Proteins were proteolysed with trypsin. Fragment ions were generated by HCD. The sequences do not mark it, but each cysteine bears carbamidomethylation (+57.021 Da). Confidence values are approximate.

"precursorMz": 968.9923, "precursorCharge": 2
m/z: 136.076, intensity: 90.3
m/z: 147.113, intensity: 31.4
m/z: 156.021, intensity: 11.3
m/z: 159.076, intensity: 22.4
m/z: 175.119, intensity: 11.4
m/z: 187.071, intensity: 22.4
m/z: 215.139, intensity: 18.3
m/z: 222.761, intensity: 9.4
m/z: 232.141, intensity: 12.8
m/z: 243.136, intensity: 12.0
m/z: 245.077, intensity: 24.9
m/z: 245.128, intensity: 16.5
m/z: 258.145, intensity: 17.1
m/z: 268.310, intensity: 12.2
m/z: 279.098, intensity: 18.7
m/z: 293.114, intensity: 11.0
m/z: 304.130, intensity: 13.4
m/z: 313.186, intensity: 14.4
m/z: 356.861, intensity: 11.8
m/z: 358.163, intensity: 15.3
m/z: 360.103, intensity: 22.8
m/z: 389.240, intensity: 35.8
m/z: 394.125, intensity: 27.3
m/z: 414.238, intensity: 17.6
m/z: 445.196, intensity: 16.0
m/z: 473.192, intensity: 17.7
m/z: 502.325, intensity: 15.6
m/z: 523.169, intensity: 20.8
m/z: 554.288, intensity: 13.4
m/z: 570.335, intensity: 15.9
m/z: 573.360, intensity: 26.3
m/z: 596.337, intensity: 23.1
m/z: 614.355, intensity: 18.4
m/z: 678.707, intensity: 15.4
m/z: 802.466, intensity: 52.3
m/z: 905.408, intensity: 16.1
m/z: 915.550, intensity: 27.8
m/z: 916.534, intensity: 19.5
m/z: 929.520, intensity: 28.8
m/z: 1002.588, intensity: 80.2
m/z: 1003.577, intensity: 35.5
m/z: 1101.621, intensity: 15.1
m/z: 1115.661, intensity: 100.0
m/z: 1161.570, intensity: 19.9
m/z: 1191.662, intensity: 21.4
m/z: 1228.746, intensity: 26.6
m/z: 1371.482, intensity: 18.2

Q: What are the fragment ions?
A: imm Y (136.08) | y1 (147.11) | a2 (159.08) | b2 (187.07) | LT internal (215.14) | EI internal (243.14) | DE internal (245.08) | y2-H2O (258.15) | YD internal (279.10) | EY internal (293.11) | QAI internal (313.19) | DEI internal (358.16) | DDE internal (360.10) | y3 (389.24) | YDD internal (394.13) | LTQA internal (414.24) | y4 (502.33) | EYDD internal (523.17) | y5 (573.36) | y7 (802.47) | y8 (915.55) | y9 (1002.59) | y10 (1115.66) | y11 (1228.75)

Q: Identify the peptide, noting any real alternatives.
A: GEYDDEILSLTQAILEK
ID confidence: 99%
Lower-ranked matches: n/a